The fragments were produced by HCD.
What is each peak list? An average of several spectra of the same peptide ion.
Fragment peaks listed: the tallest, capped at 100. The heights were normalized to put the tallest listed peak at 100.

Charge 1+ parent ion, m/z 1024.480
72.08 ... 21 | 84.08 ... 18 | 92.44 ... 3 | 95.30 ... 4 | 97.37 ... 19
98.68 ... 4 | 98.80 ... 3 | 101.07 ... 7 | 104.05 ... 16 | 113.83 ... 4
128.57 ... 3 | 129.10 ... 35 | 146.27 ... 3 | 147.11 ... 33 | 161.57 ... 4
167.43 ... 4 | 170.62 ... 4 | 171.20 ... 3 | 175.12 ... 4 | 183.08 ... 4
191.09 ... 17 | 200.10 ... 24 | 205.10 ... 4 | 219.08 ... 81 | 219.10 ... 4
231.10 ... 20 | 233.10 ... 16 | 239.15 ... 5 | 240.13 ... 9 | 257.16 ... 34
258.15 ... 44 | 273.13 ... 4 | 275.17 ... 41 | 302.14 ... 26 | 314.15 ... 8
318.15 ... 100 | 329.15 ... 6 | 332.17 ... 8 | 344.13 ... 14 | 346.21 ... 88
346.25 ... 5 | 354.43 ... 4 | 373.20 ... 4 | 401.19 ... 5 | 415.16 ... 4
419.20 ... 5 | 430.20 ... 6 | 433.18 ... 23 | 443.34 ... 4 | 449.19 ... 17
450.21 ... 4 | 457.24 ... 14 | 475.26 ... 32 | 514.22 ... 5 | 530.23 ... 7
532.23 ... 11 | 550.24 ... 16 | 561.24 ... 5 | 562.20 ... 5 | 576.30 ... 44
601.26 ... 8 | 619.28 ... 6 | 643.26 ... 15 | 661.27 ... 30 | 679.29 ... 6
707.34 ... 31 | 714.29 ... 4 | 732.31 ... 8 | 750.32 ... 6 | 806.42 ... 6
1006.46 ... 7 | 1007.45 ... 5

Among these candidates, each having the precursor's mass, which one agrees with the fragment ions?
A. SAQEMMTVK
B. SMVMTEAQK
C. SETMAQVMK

Choice B (SMVMTEAQK).

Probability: 0.99
Peak identities:
ion	m/z
imm(V)	72.08
imm(K-17)	84.08
imm(Q)	101.07
imm(M)	104.05
y1-18	129.10
y1	147.11
a2	191.09
internal AQ	200.10
internal MT-28	205.10
b2	219.08
internal TE	231.10
internal MT	233.10
y2-18	257.16
y2	275.17
internal TEA	302.14
internal VMT-18	314.15
b3	318.15
internal EAQ	329.15
internal VMT	332.17
y3	346.21
internal TEAQ	430.20
internal MTEA	433.18
b4	449.19
y4-18	457.24
y4	475.26
b5-18	532.23
b5	550.24
y5	576.30
b6-18	661.27
b6	679.29
y6	707.34
b7-18	732.31
b7	750.32
y7	806.42
prec-18	1006.46
prec-17	1007.45